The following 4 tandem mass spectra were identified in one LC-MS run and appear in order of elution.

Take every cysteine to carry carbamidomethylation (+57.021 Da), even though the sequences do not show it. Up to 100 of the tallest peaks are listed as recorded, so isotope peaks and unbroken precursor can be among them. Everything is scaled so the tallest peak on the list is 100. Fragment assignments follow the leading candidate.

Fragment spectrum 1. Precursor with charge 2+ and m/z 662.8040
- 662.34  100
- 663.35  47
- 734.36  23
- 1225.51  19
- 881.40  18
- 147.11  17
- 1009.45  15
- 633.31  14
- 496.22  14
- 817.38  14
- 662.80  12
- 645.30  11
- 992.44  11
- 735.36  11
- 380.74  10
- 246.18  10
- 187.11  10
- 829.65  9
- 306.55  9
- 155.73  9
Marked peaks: 147.11 y1 +K; 246.18 y2 +V; 633.31 y5 +EEE; 734.36 y6 +T; 881.40 y7 +M(ox); 1009.45 y8 +Q; 1225.51 y10 +SE; 187.11 b2 +VS; 992.44 y8-17; 496.22 y8-18^2; 662.80 precursor^2; 735.36 y6 isotope
Best candidate: VSEQM(ox)TEEEVK
Estimated probability: 99%
Alternatives: none close

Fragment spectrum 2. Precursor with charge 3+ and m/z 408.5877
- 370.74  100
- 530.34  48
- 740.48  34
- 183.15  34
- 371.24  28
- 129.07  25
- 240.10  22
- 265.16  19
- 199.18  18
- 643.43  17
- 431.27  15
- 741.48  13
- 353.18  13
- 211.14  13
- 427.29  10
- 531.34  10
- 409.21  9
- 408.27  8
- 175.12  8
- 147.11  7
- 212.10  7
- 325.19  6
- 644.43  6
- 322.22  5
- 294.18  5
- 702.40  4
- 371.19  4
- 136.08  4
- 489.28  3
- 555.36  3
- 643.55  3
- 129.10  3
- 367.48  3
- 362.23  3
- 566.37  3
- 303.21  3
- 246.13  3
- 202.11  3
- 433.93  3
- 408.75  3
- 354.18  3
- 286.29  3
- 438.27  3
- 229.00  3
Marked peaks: 175.12 y1 +R; 303.21 y2 +K; 431.27 y3 +Q; 530.34 y4 +V; 643.43 y5 +I; 322.22 y5^2; 740.48 y6 +P; 370.74 y6^2; 427.29 y7^2 +I; 371.19 b3 +EQL; 362.23 y6-17^2; 240.10 b2-18; 353.18 b3-18; 183.15 int. IP-28; 211.14 int. IP; 438.27 int. PIVQ; 371.24 y6^2 isotope; 531.34 y4 isotope; 644.43 y5 isotope; 741.48 y6 isotope
Best candidate: EQLIPIVQKR
Estimated probability: 99%
Alternatives: none close

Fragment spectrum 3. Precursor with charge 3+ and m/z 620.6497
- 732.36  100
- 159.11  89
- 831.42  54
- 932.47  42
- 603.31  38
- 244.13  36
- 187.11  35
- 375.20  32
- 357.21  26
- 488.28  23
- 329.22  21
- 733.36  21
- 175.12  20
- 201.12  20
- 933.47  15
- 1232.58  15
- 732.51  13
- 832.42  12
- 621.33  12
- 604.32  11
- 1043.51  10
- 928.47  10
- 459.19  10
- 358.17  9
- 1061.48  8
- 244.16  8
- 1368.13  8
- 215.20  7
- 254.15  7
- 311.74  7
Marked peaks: 175.12 y1 +R; 375.20 y3 +AE; 488.28 y4 +I; 603.31 y5 +D; 732.36 y6 +E; 831.42 y7 +V; 932.47 y8 +T; 1232.58 y11 +GNE; 187.11 b2 +SV; 244.13 b3 +G; 357.21 b4 +I; 928.47 b10; 358.17 y6-17^2; 1043.51 y9-18; 159.11 a2; 329.22 a4; 201.12 int. IS; 733.36 y6 isotope; 832.42 y7 isotope; 933.47 y8 isotope
Best candidate: SVGIISAGNETVEDIAER
Estimated probability: 99%
Alternatives: none close

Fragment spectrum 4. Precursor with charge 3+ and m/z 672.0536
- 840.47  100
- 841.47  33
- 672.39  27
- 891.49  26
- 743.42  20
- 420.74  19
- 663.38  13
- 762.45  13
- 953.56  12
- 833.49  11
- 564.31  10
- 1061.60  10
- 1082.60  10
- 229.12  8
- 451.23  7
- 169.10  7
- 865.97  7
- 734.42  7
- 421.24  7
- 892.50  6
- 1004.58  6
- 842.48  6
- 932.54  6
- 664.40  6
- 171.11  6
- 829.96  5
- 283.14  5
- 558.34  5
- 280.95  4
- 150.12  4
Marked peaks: 558.34 y5; 743.42 y7 +AN; 840.47 y8 +P; 420.74 y8^2; 953.56 y9 +L; 1082.60 y10 +E; 171.11 b2 +VA; 734.42 b7; 833.49 b8 +V; 932.54 b9 +V; 1061.60 b10 +E; 169.10 int. AP; 229.12 int. VE; 283.14 int. PAN; 451.23 int. PPQQ; 564.31 int. PPQQI; 663.38 int. PPQQIV; 421.24 y8^2 isotope; 841.47 y8 isotope; 842.48 y8 2nd isotope
Best candidate: VAPPQQIVVELPANAQLAR
Estimated probability: 90%
Alternatives: none close

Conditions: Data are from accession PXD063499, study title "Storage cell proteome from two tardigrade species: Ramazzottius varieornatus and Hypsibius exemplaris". Organisms in this study: Ramazzottius varieornatus and Hypsibius exemplaris. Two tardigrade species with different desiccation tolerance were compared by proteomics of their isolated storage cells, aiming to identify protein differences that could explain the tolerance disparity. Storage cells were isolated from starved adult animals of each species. Recorded for this sample: material: storage cells; treatment: starved 48 h. The protease here was trypsin. Fragmentation was carried out by HCD, with Orbitrap Exploris 480 as the instrument.